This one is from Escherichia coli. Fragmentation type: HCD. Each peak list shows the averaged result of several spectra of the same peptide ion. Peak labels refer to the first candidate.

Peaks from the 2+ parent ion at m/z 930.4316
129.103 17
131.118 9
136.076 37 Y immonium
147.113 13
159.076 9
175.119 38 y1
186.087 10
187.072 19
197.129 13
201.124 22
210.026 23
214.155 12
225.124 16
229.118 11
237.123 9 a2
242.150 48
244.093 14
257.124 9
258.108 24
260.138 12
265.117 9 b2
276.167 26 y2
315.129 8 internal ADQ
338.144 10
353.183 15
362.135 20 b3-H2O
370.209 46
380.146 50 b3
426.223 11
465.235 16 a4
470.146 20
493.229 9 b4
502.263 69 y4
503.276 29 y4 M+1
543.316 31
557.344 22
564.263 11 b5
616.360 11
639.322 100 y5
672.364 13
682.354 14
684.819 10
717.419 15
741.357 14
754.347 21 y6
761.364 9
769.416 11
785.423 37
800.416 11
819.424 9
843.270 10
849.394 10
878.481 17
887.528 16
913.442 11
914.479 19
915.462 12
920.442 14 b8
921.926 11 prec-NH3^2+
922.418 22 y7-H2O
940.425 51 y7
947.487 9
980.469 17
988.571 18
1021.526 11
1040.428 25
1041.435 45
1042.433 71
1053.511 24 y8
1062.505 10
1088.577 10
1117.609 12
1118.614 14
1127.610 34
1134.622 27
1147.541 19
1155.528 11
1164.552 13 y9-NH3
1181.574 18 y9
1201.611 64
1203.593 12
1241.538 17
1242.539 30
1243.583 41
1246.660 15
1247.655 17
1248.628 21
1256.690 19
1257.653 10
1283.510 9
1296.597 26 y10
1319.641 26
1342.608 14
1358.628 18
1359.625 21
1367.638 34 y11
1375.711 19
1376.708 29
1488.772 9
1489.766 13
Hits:
1. YTDIADQIWDHPETR | confident
Elemental formula: C82H118N22O28 | Calculated mass: 1858.8486 Da | Intensity explained: 32% | Source protein: p-aminobenzoyl-glutamate hydrolase subunit B (abgB, P76052) | Species: Escherichia coli